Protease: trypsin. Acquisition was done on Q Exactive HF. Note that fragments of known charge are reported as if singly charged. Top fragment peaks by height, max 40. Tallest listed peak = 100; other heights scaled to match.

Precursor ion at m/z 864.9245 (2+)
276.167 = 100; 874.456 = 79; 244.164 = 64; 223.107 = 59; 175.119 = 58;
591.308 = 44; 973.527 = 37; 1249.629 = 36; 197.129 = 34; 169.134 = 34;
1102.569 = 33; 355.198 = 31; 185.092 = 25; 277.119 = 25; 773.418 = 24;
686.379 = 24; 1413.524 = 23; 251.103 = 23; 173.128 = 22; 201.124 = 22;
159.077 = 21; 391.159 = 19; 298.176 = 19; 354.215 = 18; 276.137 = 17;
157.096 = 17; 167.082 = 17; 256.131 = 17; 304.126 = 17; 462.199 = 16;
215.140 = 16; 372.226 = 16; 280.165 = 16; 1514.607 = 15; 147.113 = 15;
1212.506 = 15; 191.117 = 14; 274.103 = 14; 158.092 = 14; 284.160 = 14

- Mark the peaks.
  147.113 -> y1 | 159.077 -> internal GT | 173.128 -> internal VT-28 | 201.124 -> internal VT | 223.107 -> a2 | 244.164 -> y2 | 251.103 -> b2 | 277.119 -> internal FE | 354.215 -> y3-18 | 355.198 -> y3-17 | 372.226 -> y3 | 391.159 -> b4-18 | 462.199 -> b5-18 | 686.379 -> y7 | 773.418 -> y8 | 874.456 -> y9 | 973.527 -> y10 | 1102.569 -> y11 | 1249.629 -> y12

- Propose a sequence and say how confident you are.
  {"SYGTAFEVTSGGSLQPK": "almost certain"}

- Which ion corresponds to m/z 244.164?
  m/z: 244.164 | Ion: y2 | Description: the last 2 residues (PK), charge 1+

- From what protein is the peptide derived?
  tRNA (adenine(58)-N(1))-methyltransferase non-catalytic subunit TRM6 (TRMT6, Q9UJA5), residues 61 to 77.